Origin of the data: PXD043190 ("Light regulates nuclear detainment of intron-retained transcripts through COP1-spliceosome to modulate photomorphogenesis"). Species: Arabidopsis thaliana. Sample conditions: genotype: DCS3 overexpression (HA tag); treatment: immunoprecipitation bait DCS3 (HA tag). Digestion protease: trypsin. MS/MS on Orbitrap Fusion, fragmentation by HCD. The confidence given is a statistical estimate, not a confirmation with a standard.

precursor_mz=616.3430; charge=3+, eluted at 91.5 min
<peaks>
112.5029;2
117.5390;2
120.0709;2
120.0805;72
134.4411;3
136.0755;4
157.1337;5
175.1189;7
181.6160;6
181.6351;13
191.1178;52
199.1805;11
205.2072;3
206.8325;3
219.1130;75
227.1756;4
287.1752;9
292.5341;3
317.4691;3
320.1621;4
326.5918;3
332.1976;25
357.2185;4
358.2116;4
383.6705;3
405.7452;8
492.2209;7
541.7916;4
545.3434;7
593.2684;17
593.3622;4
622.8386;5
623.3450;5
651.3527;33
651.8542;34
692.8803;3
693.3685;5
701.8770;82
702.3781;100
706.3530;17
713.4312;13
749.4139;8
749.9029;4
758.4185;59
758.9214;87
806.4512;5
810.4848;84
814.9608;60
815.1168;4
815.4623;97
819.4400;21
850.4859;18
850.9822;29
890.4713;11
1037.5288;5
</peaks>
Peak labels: [(120.0805, "imm F"), (136.0755, "imm Y"), (175.1189, "y1"), (191.1178, "a2"), (199.1805, "int LL-CO"), (219.1130, "b2"), (227.1756, "int LL"), (332.1976, "b3"), (357.2185, "y7++"), (358.2116, "y3-NH3"), (405.7452, "y8++"), (492.2209, "int GYRD"), (545.3434, "y5"), (622.8386, "y11++"), (623.3450, "y11++ isotope"), (651.3527, "y12++"), (651.8542, "y12++ isotope"), (693.3685, "y13-NH3++"), (701.8770, "y13++"), (702.3781, "y13++ isotope"), (713.4312, "y7"), (749.4139, "y14-H2O++"), (749.9029, "y14-NH3++"), (758.4185, "y14++"), (758.9214, "y14++ isotope"), (806.4512, "y15-NH3++"), (810.4848, "y8"), (814.9608, "y15++"), (815.4623, "y15++ isotope"), (850.4859, "y16++"), (850.9822, "y16++ isotope")]
Possible peptides: {"FALLTGYRDPPAGISIR": "99%"}
Modifications: none | Chemical formula: C85H135N23O23 | Calculated mass: 1846.0101 Da | Intensity explained: 87% | Bond coverage: 10 of 16 | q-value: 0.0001 | Observed mass: 1846.007 Da | Specificity: one end was not made by the enzyme